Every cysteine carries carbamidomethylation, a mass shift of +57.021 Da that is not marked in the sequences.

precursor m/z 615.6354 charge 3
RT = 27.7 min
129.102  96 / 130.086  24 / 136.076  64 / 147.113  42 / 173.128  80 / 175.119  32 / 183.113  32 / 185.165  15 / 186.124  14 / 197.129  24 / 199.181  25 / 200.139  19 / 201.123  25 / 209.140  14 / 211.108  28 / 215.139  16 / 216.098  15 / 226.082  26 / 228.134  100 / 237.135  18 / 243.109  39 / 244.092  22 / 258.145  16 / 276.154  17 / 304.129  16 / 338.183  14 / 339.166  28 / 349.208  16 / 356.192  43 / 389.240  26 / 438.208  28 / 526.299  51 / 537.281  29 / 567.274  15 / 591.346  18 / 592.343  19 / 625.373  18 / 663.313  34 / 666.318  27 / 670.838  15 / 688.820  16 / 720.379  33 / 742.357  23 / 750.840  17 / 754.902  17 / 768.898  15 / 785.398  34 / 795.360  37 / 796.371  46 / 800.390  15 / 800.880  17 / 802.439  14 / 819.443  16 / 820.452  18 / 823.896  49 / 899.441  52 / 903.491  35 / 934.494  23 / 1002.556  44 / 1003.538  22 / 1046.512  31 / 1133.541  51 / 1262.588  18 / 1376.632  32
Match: INQLNESFNCVHLEK (very high)
Molecular formula: C79H125N23O26S
Calculated mass: 1843.8887 Da
Precursor error: -2.3 ppm
Observed mass: 1843.884 Da
Residues whose order the peaks leave open: I1-N2
Explained peaks: y1-18 = 129.102 | y1-17 = 130.086 | y1 = 147.113 | a2 = 200.139 | b2-17 = 211.108 | b2 = 228.134 | y2-18 = 258.145 | y2 = 276.154 | b3-18 = 338.183 | b3-17 = 339.166 | b3 = 356.192 | y3 = 389.240 | y4 = 526.299 | y9^2 = 567.274 | y5 = 625.373 | y11^2 = 688.820 | y6 = 785.398 | y13-18^2 = 800.390 | y13-17^2 = 800.880 | y7 = 899.441 | y8 = 1046.512 | y9 = 1133.541 | y10 = 1262.588 | y11 = 1376.632
Apparently also in the isolation window: HTQAVEELNVELETTK (3+, m/z 614.32): y3 = 349.208 | b4 = 438.208 | b5 = 537.281 | b6 = 666.318 | y6 = 720.379 | b7 = 795.360 | y7 = 819.443

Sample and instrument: The sample material stems from Pocillopora acuta. Conditions of this sample: material: whole larvae (pool of 10); time: planula larva. Enzyme used for proteolysis: trypsin. The instrument in this experiment was Q Exactive HF; ions were fragmented by HCD.